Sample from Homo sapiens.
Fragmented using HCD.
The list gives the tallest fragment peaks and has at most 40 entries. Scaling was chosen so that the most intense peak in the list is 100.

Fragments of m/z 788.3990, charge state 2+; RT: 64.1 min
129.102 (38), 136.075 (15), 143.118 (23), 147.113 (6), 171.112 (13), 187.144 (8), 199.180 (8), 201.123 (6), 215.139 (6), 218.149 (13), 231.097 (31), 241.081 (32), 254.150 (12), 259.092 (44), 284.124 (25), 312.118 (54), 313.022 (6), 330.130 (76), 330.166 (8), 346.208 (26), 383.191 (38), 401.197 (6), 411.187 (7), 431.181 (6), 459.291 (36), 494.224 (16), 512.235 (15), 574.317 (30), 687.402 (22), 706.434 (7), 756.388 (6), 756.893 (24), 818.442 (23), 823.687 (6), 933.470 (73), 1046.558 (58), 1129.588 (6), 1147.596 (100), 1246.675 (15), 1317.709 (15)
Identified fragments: 147.113 (y(1) +K), 218.149 (y(2) +A), 346.208 (y(4) +GA), 459.291 (y(5) +L), 574.317 (y(6) +D), 687.402 (y(7) +L), 818.442 (y(8) +M), 933.470 (y(9) +D), 1046.558 (y(10) +L), 1147.596 (y(11) +T), 1246.675 (y(12) +V), 1317.709 (y(13) +A), 259.092 (b(2) +EE), 330.130 (b(3) +A), 129.102 (y(1)-H2O), 201.123 (y(2)-NH3), 1129.588 (y(11)-H2O), 241.081 (b(2)-H2O), 312.118 (b(3)-H2O), 411.187 (b(4)-H2O), 512.235 (b(5)-H2O), 231.097 (a(2)), 143.118 (int AV-CO), 171.112 (int AV), 187.144 (int TL-CO), 215.139 (int TL), 330.166 (int TLD)
Top candidate: EEAVTLDMLDLGAAK (confidence 0.99)
Cleavages seen: 12 of 14 | Protein: ATP synthase F(1) complex subunit delta, mitochondrial (ATP5F1D, P30049) | Protein positions: 117-131 | Protein's organism: Homo sapiens | Precursor neutral mass: 1574.783 Da